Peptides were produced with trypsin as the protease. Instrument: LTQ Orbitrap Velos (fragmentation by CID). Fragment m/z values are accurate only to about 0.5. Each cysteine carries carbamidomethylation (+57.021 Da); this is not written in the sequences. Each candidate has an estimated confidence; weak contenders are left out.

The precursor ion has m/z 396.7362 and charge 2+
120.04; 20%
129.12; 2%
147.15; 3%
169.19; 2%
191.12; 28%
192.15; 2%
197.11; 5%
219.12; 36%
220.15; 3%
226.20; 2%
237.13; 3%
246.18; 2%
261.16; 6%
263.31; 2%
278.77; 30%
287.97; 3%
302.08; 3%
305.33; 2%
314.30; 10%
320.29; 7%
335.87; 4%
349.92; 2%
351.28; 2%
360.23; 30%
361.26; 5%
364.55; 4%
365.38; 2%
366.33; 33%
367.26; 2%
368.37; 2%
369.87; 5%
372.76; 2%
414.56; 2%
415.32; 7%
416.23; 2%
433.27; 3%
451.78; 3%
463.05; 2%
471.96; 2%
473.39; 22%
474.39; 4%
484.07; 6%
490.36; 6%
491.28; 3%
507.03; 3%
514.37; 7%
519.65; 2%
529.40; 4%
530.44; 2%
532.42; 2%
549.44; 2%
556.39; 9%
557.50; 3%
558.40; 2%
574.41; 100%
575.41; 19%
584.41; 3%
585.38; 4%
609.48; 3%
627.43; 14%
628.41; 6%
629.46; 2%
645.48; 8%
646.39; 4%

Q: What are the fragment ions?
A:
y1+: 147.15
a2+: 191.12
b2+: 219.12
y2+: 261.16
y5-H2O++: 278.77
y6-H2O++: 314.30
b3+: 320.29
y3+: 360.23
y3+ iso1: 361.26
b4-H2O+: 415.32
b4-H2O+ iso1: 416.23
b4+: 433.27
y4+: 473.39
y4+ iso1: 474.39
b5-H2O+: 514.37
b5+: 532.42
y5-H2O+: 556.39
y5-H2O+ iso1: 557.50
y5+: 574.41
y5+ iso1: 575.41
y6-H2O+: 627.43
y6+: 645.48

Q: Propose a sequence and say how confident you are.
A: FATIVNK (0.99)